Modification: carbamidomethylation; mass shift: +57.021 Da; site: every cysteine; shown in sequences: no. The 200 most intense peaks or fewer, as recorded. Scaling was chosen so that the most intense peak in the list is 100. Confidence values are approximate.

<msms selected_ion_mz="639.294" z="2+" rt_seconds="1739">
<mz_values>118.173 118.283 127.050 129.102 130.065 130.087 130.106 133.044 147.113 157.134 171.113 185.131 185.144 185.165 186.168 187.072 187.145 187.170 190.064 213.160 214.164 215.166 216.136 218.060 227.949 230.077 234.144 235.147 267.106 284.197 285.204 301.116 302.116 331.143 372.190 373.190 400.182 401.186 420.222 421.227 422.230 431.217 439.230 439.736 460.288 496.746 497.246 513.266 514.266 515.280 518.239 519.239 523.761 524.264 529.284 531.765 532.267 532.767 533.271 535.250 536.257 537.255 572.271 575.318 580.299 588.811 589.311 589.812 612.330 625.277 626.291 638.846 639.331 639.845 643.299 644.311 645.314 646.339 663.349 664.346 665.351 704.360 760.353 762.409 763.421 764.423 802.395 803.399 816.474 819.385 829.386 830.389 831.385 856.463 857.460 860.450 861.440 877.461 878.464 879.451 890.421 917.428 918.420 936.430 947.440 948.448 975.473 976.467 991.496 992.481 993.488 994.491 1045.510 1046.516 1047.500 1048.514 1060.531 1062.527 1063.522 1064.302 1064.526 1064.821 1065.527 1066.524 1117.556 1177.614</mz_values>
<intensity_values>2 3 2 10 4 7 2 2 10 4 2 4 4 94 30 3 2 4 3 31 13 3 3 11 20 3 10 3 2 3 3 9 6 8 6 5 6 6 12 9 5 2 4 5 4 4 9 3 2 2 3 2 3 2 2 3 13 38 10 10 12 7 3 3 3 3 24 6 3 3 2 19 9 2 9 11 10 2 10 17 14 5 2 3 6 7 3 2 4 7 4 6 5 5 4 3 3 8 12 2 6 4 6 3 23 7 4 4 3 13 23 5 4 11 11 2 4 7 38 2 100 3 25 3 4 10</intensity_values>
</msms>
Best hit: CGLGADEDLTAR
Confidence in the match: 90%
Mods: only the fixed ones; Elemental formula: C50H84N16O21S; Share of listed intensity explained: 9%; Backbone bonds with an ion: 8 of 11; From protein: Protein PAXX isoform X1 (CUNH9orf142, A0AAX6QY35); Protein positions: 86-97; Taxon: Heterocephalus glaber; Measured neutral mass: 1276.573 Da
Annotated peaks: y9 (947.440); b2 (218.060); b3 (331.143); y9 isotope (948.448); y7 (819.385); y7-H2O 2+ (401.186); y8 (890.421); y6 (704.360); y4 (460.288); y11 (1117.556); y10 (1060.531); a2 (190.064); y5 (575.318); a1 (133.044)

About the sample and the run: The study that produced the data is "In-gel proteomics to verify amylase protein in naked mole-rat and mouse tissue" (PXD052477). Organisms in this study: Mus musculus and Heterocephalus glaber. Recorded for this sample: extract: in-gel tryptic digest. Proteins were proteolysed with trypsin. The instrument in this experiment was Orbitrap Exploris 480; ions were fragmented by HCD.